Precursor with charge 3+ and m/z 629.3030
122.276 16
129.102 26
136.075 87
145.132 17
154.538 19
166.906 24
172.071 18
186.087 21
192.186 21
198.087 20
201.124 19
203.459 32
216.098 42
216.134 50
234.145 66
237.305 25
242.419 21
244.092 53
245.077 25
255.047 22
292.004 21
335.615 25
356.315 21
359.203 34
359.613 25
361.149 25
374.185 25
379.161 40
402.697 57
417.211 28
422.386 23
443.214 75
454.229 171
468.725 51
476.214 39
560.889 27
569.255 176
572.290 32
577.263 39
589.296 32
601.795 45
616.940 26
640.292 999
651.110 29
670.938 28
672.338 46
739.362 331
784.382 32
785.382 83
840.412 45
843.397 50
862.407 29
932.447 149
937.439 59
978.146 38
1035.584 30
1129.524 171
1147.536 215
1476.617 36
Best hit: TPYNTLGGGANTVADGYSK 99%
Elemental formula: C81H124N22O30
Error: +1.0 ppm
Matched intensity: 74%
Bond coverage: 9 of 18
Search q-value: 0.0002
Precursor neutral mass: 1884.887 Da
Residues the ladder does not order: T1-N4, L6-A10, G16-Y17, S18-K19
Ions assigned: y6 = 640.292, y7 = 739.362, b12 = 1147.536, y5 = 569.255, y4 = 454.229, b12-18 = 1129.524, b10 = 932.447, imm. Y = 136.075, y2 = 234.145, int. ADG = 244.092, y9-18^2 = 468.725, b9-18 = 843.397, y2-18 = 216.134, b6-18 = 672.338, y8 = 840.412, int. NT = 216.098, int. YNT = 379.161, b5 = 577.263, b4 = 476.214, int. PYNTL = 589.296, y1-18 = 129.102, int. YNT-18 = 361.149, int. AN = 186.087, int. NT-18 = 198.087, int. TV = 201.124, int. GGG = 172.071

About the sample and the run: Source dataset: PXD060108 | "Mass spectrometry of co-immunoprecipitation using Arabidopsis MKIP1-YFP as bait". organism=Arabidopsis thaliana. Recorded for this sample: strain: Col-0; extract: anti-YFP co-immunoprecipitate. Protein digestion was performed with trypsin. Instrument: Q Exactive. Where isotope peaks gave a fragment's charge, it was converted to its singly charged m/z.